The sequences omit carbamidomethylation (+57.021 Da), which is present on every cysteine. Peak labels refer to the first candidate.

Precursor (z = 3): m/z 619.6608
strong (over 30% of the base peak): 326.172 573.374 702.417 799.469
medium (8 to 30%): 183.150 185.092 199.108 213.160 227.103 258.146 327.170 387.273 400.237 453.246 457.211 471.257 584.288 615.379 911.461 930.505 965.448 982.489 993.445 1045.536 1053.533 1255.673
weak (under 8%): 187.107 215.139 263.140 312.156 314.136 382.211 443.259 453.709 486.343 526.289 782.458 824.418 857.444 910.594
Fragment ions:
m/z 387.27: y3 +LVR
m/z 486.34: y4 +V
m/z 573.37: y5 +S
m/z 702.42: y6 +E
m/z 799.47: y7 +P
m/z 400.24: y7^2
m/z 930.51: y8 +M
m/z 1045.54: y9 +D
m/z 1255.67: y11 +PL
m/z 471.26: b6
m/z 453.25: b6-H2O
m/z 584.29: b7-H2O
m/z 443.26: a6
m/z 187.11: internal SV
m/z 199.11: internal PE-CO
m/z 213.16: internal VL
m/z 227.10: internal PE
m/z 258.15: internal TGV
m/z 314.14: internal PES
m/z 326.17: internal PLD
m/z 457.21: internal MPLD
m/z 526.29: internal PESVL
Best candidate: AAATGVMPLDMPESVLVR
Probability: 99%
Formula: C80H137N21O25S2
Intensity explained: 71%
Backbone bonds with an ion: 9 of 17
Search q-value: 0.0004
Measured neutral mass: 1855.961 Da
Peptide ends: one end was not made by the enzyme

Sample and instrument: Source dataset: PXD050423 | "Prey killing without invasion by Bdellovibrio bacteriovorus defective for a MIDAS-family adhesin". Sample details: organism: Escherichia coli prey with Bdellovibrio bacteriovorus predator; strain: B. bacteriovorus HD100 Δbd0875 on E. coli S17-1; material: empty bdelloplasts enriched by Percoll gradient; genotype: predator deletion of bd0875 (MIDAS adhesin). The proteins underwent trypsin digestion. Setup: Q Exactive, HCD.